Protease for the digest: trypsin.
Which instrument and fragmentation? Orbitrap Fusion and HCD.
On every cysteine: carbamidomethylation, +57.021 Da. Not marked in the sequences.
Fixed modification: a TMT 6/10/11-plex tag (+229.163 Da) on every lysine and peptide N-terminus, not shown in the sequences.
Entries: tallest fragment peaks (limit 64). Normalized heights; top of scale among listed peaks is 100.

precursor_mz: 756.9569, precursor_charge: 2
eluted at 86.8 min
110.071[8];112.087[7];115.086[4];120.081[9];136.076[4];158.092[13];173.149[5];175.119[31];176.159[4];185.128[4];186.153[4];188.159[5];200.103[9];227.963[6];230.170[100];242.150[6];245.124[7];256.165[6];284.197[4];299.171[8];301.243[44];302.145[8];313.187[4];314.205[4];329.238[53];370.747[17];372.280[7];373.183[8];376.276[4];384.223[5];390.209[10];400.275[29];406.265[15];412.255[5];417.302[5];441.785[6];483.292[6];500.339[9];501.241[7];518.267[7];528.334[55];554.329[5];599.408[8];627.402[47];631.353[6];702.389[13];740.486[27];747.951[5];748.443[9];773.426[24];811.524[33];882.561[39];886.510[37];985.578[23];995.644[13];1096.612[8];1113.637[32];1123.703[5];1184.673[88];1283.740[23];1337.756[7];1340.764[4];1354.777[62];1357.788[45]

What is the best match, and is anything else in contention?
1. VAQVLAALQAGSR (confidence 99%)

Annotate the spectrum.
m/z 175.12: y1
m/z 390.21: y4
m/z 518.27: y5
m/z 631.35: y6
m/z 702.39: y7
m/z 773.43: y8
m/z 886.51: y9
m/z 985.58: y10
m/z 1113.64: y11
m/z 1184.67: y12
m/z 329.24: b1
m/z 400.28: b2
m/z 528.33: b3
m/z 627.40: b4
m/z 740.49: b5
m/z 811.52: b6
m/z 882.56: b7
m/z 995.64: b8
m/z 1123.70: b9
m/z 158.09: y1-NH3
m/z 245.12: y2-NH3
m/z 302.15: y3-NH3
m/z 373.18: y4-NH3
m/z 501.24: y5-NH3
m/z 1096.61: y11-NH3
m/z 301.24: a1
m/z 372.28: a2
m/z 500.34: a3
m/z 599.41: a4
m/z 747.95: precursor-H2O++
m/z 748.44: precursor-NH3++
m/z 185.13: internal-LA
m/z 200.10: internal-AQ
m/z 242.15: internal-LQ
m/z 256.17: internal-LAA
m/z 284.20: internal-VLA
m/z 299.17: internal-AQV
m/z 313.19: internal-ALQ
m/z 384.22: internal-AALQ
m/z 412.26: internal-AQVL
m/z 112.09: immonium R-NH3
m/z 230.17: whole tag

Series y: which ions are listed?
y1, y4, y5, y6, y7, y8, y9, y10, y11 and y12.

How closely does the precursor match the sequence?
The m/z should be 756.9566 in theory, so the error is +0.4 ppm.